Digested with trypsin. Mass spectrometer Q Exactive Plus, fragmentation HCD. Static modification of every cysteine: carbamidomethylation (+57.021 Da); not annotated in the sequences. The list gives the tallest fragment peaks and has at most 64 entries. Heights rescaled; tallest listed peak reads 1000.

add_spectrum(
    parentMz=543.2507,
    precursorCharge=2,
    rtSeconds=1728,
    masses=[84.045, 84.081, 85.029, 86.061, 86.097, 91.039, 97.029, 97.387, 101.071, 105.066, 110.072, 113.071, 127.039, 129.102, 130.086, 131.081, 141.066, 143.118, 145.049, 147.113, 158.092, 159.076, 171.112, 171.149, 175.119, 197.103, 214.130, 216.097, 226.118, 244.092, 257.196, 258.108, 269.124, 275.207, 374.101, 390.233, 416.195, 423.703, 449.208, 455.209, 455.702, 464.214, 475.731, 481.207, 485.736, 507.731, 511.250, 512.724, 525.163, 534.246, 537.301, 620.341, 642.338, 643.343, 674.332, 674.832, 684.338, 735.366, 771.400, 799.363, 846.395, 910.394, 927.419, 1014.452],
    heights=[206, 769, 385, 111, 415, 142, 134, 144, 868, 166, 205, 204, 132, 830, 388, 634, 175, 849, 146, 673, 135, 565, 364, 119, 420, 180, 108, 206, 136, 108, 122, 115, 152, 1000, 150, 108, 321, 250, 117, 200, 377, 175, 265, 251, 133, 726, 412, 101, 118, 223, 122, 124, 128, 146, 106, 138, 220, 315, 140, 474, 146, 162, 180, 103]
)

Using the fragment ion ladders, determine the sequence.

Converting the precursor at m/z 543.2507 (2+) to neutral mass gives 1084.487 Da.

y series, C-terminal residue first, counted from water plus a proton (19.018):
y1 147.113: +128.095 = K
y2 275.207: +128.094 = K
y3 390.233: +115.026 = D
y4 537.301: +147.068 = F
y5 684.338: +147.037 = M(+15.99)
y6 799.363: +115.025 = D
y7 927.419: +128.056 = Q
y8 1014.452: +87.033 = S
What is left from the last y ion to MH+: 71.04 = A

matched_peptide = ASQDM[+15.9949]FDKK; calculated_mass = 1084.486 Da.

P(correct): 0.99
What each peak is: 147.113 -> y1, 275.207 -> y2, 390.233 -> y3, 537.301 -> y4, 684.338 -> y5, 799.363 -> y6, 927.419 -> y7, 464.214 -> y7++, 1014.452 -> y8, 507.731 -> y8++, 159.076 -> b2, 129.102 -> y1-H2O, 130.086 -> y1-NH3, 257.196 -> y2-H2O, 620.341 -> y5-CH4SO, 735.366 -> y6-CH4SO, 910.394 -> y7-NH3, 455.209 -> y7-H2O++, 455.702 -> y7-NH3++, 475.731 -> y8-CH4SO++, 141.066 -> b2-H2O, 269.124 -> b3-H2O, 131.081 -> a2, 511.250 -> p-CH4SO++, 534.246 -> p-H2O++, 525.163 -> internal DM[+15.9949]FD, 84.045 -> imm Q-NH3, 84.081 -> imm K-NH3, 101.071 -> imm Q